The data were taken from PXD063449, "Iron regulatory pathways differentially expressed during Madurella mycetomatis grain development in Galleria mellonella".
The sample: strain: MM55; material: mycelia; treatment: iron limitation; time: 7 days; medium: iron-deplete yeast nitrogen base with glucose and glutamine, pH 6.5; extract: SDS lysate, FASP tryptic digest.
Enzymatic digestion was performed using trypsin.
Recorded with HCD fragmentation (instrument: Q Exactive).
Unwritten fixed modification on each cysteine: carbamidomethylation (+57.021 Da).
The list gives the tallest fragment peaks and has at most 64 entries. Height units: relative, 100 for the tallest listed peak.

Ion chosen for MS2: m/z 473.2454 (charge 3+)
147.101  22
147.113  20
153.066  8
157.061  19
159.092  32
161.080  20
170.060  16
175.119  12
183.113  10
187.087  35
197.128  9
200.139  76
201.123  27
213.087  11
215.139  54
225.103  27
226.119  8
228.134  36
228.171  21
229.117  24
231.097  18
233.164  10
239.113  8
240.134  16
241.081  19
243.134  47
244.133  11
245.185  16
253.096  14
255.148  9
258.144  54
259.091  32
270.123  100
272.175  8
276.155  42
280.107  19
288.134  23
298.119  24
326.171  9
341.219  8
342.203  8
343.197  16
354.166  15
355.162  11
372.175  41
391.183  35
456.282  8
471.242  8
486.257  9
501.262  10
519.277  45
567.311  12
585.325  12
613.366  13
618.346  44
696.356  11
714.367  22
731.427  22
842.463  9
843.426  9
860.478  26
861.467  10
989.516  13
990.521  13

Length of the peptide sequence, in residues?
Its length is 11 residues.

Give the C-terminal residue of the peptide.
Lysine (K)

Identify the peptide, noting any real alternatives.
EWIEEIVKDEK
Match confidence: very strong

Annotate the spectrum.
258.144 -> y2-H2O, 519.277 -> y4, 618.346 -> y5, 276.155 -> y2, 372.175 -> internal IEE, 187.087 -> y3-H2O 2+, 391.183 -> y3, 159.092 -> immonium W, 860.478 -> y7, 298.119 -> b2-H2O, 288.134 -> a2, 731.427 -> y6, 147.113 -> y1, 343.197 -> internal VKD, 354.166 -> internal IEE-H2O, 990.521 -> y8 isotope, 989.516 -> y8, 501.262 -> y4-H2O, 486.257 -> y8-H2O 2+, 842.463 -> y7-H2O, 342.203 -> internal EIV, 471.242 -> internal EEIV, 456.282 -> internal IVKD

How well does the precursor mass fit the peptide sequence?
A theoretical m/z of 473.2452 puts the error at +0.5 ppm.